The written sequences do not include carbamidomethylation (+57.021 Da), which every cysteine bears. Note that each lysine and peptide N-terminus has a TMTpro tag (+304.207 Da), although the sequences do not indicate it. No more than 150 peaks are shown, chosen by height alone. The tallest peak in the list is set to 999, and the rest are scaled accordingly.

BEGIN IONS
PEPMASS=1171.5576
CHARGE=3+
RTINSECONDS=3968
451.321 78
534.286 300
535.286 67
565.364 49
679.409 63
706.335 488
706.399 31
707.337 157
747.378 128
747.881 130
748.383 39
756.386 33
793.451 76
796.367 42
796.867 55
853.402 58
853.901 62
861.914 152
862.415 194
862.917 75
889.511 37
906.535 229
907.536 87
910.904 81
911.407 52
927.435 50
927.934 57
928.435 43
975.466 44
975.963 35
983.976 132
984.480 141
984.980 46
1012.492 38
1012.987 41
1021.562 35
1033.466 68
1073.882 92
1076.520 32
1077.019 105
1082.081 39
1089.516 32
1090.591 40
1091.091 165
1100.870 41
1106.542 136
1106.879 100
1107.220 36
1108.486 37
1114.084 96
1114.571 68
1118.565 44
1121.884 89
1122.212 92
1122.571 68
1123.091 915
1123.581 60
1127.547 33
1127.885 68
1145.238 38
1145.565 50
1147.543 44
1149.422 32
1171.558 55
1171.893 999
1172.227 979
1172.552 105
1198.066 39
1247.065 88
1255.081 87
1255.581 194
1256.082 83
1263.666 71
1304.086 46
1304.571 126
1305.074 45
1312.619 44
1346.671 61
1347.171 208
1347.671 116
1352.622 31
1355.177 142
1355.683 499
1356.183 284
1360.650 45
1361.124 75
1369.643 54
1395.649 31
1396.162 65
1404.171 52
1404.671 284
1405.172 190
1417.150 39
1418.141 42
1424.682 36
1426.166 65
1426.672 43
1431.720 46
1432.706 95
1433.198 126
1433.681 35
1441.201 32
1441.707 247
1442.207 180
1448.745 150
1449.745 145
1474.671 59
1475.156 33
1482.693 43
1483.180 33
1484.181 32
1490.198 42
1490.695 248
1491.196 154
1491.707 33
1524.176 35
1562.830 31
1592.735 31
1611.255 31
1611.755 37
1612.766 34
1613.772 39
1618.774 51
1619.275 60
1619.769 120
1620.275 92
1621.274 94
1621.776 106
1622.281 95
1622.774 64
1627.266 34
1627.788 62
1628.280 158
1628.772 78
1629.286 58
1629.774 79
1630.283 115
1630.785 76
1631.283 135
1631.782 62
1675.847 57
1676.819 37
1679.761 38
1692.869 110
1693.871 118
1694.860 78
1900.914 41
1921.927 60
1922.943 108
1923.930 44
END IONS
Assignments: 451.321 is y1; 534.286 is b2; 535.286 is b2+i; 565.364 is y2; 679.409 is y3; 706.335 is b4; 707.337 is b4+i; 747.378 is b9-98^2; 747.881 is b9-98^2+i; 748.383 is b9-98^2+2i; 793.451 is y4; 796.367 is b9^2; 796.867 is b9^2+i; 861.914 is b11-98^2; 862.415 is b11-98^2+i; 862.917 is b11-98^2+2i; 889.511 is y5-17; 906.535 is y5; 907.536 is y5+i; 910.904 is b11^2; 911.407 is b11^2+i; 927.435 is b12-98^2; 927.934 is b12-98^2+i; 928.435 is b12-98^2+2i; 983.976 is b13-98^2; 984.480 is b13-98^2+i; 984.980 is b13-98^2+2i; 1012.492 is b14-98^2; 1012.987 is b14-98^2+i; 1021.562 is y6; 1076.520 is b15-98^2; 1171.558 is prec^3; 1255.081 is b18-98^2; 1255.581 is b18-98^2+i; 1256.082 is b18-98^2+2i; 1263.666 is y8; 1355.177 is y19-98^2; 1395.649 is y19-17^2; 1396.162 is y19-17^2+i; 1404.171 is y19^2; 1431.720 is y10-17; 1441.201 is y21-98^2; 1448.745 is y10; 1449.745 is y10+i; 1482.693 is b22-98^2; 1490.198 is y21^2; 1675.847 is y12-17; 1692.869 is y12; 1693.871 is y12+i; 1694.860 is y12+2i; 1921.927 is y14; 1922.943 is y14+i; 1923.930 is y14+2i
Assignment: NDGDGNKS[Phospho]DNDMLGQQNDLNNNK
Confidence in the match: near certain
Precursor error: +1.5 ppm; Cleavages seen: 12 of 22; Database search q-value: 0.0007; From protein: XAP-5 DNA binding protein, putative (PF3D7_0530600, Q8I3G2); Location: 206-228; Measured neutral mass: 3511.651 Da; Order not fixed by the main ion series: N1-D2, G3-D4, G5-D9, N10-D11, M12-L13, G14-Q15, Q16-N17

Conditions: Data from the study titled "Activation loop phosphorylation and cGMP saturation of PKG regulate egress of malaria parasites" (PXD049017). The sample was sourced from Plasmodium falciparum 3D7. The sample: strain: 3D7; material: schizonts; treatment: compound 2 for 2 h then washout for 15 min; extract: phosphopeptides (SMOAC TiO2 and Fe-NTA), high pH reversed-phase fraction; tmt mix: PKG-GFP control, pkg T695A and pkg T695E lines (rapamycin treated), 3 biological x 2 technical replicates; fraction: 4. Proteolysis was carried out with trypsin. Fragmentation was carried out by CID, with Orbitrap Eclipse as the instrument.